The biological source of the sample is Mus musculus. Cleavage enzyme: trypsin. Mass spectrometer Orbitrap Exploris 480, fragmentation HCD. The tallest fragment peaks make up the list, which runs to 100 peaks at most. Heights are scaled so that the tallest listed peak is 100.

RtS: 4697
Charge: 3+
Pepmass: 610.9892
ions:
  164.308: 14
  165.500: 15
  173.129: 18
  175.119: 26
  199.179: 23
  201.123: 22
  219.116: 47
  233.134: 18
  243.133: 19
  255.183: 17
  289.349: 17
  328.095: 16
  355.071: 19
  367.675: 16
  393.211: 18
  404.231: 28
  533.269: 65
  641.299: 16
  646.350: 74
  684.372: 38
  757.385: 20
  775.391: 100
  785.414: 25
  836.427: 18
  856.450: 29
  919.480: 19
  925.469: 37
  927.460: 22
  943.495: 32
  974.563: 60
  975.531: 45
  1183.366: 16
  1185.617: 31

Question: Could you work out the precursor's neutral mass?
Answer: A neutral mass of 1829.946 Da follows from (m/z − 1.00728) × 3.

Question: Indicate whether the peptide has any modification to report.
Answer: None.

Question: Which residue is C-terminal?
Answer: R, arginine.

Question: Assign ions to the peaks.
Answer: 175.119 (y1 +R), 404.231 (y4 +AAS), 533.269 (y5 +E), 646.350 (y6 +L), 775.391 (y7 +E), 684.372 (b6), 785.414 (b7 +T), 393.211 (b7++), 856.450 (b8 +A), 943.495 (b9 +S), 1185.617 (b11 +LE), 757.385 (y7-H2O), 925.469 (b9-H2O), 173.129 (int(SL-CO)), 201.123 (int(SL)), 243.133 (int(LE))

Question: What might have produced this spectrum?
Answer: LREAVDTASLELEAASR (confident)

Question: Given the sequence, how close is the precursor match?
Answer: The calculated m/z comes out at 610.9900, for an error of -1.4 ppm.

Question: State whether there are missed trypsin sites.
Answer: 1, on the C-terminal side of R2.

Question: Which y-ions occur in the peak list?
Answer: y1, y4, y5, y6 and y7.